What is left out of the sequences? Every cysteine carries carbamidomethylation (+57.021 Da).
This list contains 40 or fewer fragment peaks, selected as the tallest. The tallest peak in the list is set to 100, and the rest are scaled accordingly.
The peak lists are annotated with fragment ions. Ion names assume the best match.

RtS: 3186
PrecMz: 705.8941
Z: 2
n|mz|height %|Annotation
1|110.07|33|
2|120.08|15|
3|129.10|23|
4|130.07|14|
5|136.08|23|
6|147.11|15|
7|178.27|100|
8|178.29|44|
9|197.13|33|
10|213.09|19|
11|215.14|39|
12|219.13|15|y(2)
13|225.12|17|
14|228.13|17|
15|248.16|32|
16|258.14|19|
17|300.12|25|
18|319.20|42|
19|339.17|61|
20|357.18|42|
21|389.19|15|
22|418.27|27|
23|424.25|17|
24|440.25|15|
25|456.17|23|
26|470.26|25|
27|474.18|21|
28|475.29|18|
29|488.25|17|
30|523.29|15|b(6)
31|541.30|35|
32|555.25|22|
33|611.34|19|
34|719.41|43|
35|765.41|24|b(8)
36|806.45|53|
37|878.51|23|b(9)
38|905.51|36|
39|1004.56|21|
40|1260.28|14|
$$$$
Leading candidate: APVPASELLASGVLS (moderate)
Measured neutral mass: 1409.774 Da

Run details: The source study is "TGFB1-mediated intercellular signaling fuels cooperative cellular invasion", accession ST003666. Origin (species): Homo sapiens. Sample details: material: conditioned medium; strain: leader subpopulation. Digestion protease: trypsin. Measured on Thermo Orbitrap Fusion Lumos Tribrid (HCD).